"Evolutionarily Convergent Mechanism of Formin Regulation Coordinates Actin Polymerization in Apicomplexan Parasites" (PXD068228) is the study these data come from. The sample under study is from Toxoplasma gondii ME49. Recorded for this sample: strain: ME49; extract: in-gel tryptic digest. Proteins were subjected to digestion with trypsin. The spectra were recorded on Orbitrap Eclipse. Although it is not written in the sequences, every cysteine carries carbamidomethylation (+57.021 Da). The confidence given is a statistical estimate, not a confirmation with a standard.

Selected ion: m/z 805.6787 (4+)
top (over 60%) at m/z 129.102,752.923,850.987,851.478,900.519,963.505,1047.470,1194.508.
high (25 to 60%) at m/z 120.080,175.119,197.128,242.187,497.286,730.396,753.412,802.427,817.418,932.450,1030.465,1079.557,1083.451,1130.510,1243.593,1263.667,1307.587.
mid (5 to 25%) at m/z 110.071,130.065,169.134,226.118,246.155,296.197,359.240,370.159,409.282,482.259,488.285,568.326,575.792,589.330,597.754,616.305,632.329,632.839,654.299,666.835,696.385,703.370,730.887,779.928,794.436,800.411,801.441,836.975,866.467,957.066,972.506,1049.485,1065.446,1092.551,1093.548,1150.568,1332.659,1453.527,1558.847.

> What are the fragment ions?
y1 +R (175.12), y2 +A (246.16), y3 +L (359.24), y4 +E (488.29), y5 +T (589.33), y6 +N (703.37), y7 +N (817.42), y8 +D (932.45), y9 +D (1047.47), y10 +M(+15.99) (1194.51), y10^2 (597.75), y11 +L (1307.59), y11^2 (654.30), b2 +LK (242.19), b13^2 (696.39), b14^2 +L (752.92), b15^2 +P (801.44), b16^2 +V (850.99), b17^2 +V (900.52), b18^2 +I (957.07), y10-CH4SO (1130.51), y11-CH4SO (1243.59), internal PV-CO (169.13), internal PV (197.13), internal PQ (226.12), internal PVV (296.20), internal LPVV (409.28)

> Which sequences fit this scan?
LKPGVEKDPQLGELPVVILM(+15.99)DDNNTELAR
Probability: 99%

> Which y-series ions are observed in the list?
y1, y2, y3, y4, y5, y6, y7, y8, y9, y10 and y11.

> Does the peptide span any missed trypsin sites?
1 (after K7).